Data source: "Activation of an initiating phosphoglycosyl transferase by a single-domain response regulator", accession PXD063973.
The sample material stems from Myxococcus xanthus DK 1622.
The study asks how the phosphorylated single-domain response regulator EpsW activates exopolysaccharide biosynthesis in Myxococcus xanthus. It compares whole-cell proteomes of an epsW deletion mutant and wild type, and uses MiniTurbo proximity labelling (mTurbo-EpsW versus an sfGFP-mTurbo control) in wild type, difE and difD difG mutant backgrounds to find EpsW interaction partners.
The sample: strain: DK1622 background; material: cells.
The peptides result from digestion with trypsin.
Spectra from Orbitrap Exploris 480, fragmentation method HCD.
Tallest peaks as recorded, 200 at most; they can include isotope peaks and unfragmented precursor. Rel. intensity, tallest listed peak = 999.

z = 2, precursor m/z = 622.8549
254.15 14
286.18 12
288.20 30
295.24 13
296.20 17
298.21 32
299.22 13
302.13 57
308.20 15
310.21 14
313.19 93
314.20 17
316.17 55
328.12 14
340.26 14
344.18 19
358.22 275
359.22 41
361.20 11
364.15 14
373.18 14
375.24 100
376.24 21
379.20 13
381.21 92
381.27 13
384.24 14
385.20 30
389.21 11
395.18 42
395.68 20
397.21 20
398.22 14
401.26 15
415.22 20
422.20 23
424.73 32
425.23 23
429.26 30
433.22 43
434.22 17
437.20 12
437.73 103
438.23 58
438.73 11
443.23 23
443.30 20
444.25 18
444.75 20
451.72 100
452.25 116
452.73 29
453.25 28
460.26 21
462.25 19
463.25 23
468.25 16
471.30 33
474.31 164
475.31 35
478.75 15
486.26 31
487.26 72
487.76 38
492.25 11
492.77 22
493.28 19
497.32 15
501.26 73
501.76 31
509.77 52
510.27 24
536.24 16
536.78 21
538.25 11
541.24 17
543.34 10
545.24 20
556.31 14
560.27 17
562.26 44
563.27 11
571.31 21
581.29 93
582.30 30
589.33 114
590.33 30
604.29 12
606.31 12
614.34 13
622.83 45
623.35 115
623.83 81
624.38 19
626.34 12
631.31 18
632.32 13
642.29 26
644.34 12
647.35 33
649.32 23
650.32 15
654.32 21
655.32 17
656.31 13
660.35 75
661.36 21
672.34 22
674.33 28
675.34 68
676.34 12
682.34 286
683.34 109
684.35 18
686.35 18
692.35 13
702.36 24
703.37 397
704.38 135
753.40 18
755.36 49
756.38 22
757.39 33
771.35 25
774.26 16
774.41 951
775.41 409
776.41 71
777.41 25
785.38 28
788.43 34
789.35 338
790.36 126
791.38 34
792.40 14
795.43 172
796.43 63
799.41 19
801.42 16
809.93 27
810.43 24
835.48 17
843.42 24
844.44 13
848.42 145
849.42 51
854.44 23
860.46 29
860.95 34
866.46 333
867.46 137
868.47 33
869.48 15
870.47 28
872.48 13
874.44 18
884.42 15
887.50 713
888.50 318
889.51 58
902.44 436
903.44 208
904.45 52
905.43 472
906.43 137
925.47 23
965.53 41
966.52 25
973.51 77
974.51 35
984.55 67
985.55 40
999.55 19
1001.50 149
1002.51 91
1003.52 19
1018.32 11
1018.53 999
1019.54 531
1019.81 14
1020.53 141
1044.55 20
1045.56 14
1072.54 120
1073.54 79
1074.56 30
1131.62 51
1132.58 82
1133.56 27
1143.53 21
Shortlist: {"LLMLANDVSLR": "confident"}
Modifications: none; Calculated monoisotopic mass: 1243.6958 Da; Share of listed intensity explained: 46%; Cleavages seen: 9 of 10; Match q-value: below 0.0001; Protein's organism: Myxococcus xanthus; Observed mass: 1243.695 Da
What each peak is: 288.20 y2 +LR, 375.24 y3 +S, 474.31 y4 +V, 589.33 y5 +D, 703.37 y6 +N, 774.41 y7 +A, 887.50 y8 +L, 444.25 y8++, 1018.53 y9 +M, 509.77 y9++, 1131.62 y10 +L, 358.22 b3 +LLM, 471.30 b4 +L, 686.35 y6-NH3, 757.39 y7-NH3, 379.20 y7-NH3++, 1001.50 y9-NH3, 501.26 y9-NH3++, 753.40 b7-H2O, 443.30 a4, 614.34 precursor-NH3++, 302.13 DVS internal, 316.17 MLA internal, 415.22 DVSL internal, 429.26 LMLA internal, 359.22 b3 isotope, 376.24 y3 isotope, 501.76 y9-NH3++ isotope, 510.27 y9++ isotope, 590.33 y5 isotope, 704.38 y6 isotope, 775.41 y7 isotope, 888.50 y8 isotope, 1002.51 y9-NH3 isotope, 1003.52 y9-NH3 2nd isotope, 1019.54 y9 isotope, 1020.53 y9 2nd isotope
Likely co-fragmented peptide: FTGRPDDLVALTEAYAK [z=3] - 381.21 y3, 462.25 b4, 581.29 y5, 682.34 y6, 789.35 b7, 795.43 y7, 866.46 y8, 902.44 b8, 965.53 y9, 1072.54 b10